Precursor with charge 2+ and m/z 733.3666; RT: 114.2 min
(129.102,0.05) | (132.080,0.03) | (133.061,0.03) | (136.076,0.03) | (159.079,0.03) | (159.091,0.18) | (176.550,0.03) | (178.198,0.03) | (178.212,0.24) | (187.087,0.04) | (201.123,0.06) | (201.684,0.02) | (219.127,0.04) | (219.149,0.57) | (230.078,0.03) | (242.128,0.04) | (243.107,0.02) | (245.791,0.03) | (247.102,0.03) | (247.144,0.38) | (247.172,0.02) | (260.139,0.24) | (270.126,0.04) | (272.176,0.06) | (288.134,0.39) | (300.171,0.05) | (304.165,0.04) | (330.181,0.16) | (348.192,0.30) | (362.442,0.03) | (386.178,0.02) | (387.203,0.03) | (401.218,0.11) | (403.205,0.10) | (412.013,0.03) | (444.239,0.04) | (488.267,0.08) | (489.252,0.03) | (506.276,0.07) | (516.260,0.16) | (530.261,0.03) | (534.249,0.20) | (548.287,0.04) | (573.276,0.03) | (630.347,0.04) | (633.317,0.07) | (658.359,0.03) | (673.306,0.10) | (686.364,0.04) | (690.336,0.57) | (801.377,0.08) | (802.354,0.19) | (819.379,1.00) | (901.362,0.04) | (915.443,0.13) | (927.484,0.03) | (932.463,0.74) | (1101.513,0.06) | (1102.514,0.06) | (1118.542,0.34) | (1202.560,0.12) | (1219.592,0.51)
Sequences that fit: {"FVTWIEGVMRNN": "99%"}
Calculated monoisotopic mass: 1464.7184 Da; Backbone bonds with an ion: 10 of 11; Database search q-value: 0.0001; Neutral mass: 1464.719 Da; Order not shown by the fragments: F1-V2
Assignments:
mz,ion
133.061,y1
159.091,Imm-W
201.123,int(VT)
219.149,a2
230.078,y2-NH3
247.102,y2
247.144,b2
260.139,int(TW-CO)
270.126,int(TW-H2O)
272.176,int(WI-CO)
288.134,int(TW)
300.171,int(WI)
330.181,b3-H2O
348.192,b3
386.178,y3-NH3
387.203,int(VTW)
401.218,int(TWI)
403.205,y3
444.239,int(GVMR)
516.260,b4-H2O
530.261,int(TWIE)
534.249,y4
633.317,y5
673.306,y6-NH3
690.336,y6
801.377,y7-H2O
802.354,y7-NH3
819.379,y7
915.443,y8-NH3
932.463,y8
1101.513,y9-NH3
1102.514,y9-NH3 13C
1118.542,y9
1202.560,y10-NH3
1219.592,y10

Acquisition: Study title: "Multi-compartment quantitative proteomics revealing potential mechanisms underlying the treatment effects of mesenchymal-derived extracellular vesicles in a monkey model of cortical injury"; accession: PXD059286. This one is from Macaca mulatta. Sample details: material: depleted plasma; health: cortical injury of primary motor cortex; time: 14 days after injury (before second infusion). Digestion enzyme: trypsin. Instrument: Orbitrap Fusion Lumos, HCD.